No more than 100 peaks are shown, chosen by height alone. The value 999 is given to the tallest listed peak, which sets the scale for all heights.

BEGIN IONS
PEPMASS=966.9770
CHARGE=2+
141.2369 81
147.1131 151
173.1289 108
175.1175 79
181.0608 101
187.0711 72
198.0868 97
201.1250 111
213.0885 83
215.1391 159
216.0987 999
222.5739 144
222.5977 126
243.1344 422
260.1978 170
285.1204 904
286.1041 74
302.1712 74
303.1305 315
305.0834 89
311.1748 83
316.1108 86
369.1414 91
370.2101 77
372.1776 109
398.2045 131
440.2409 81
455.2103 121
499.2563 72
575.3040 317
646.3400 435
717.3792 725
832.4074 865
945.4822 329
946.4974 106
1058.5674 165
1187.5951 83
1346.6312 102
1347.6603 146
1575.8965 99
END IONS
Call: SQSLTNDELLN[+0.9840]AAGEELK, confident
Molecular formula: C80H133N21O34; Cleavages seen: 10 of 17; Species: Sordaria macrospora; Neutral mass: 1931.939 Da; Order taken from the database: S1-Q2, L4-E8, G14-E16
Peak labels:
147.1131 y1
173.1289 internal SL-CO
187.0711 internal N[+0.9840]A
198.0868 b2-H2O
201.1250 internal SL
215.1391 internal LT
216.0987 b2
243.1344 internal EL
260.1978 y2
285.1204 b3-H2O
286.1041 b3-NH3
302.1712 internal SLT
303.1305 b3
372.1776 internal EEL
398.2045 b4-H2O
499.2563 b5-H2O
575.3040 y5
646.3400 y6
717.3792 y7
832.4074 y8
945.4822 y9
1058.5674 y10

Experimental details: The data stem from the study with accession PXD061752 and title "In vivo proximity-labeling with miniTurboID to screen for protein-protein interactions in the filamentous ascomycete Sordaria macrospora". The sample under study is from Sordaria macrospora. The sample: material: mycelium, biotin affinity-enriched proteins; medium: Biomalt maize medium. Proteins were cut into peptides with trypsin. Spectra from Q Exactive HF. Where isotope peaks gave a fragment's charge, it was converted to its singly charged m/z.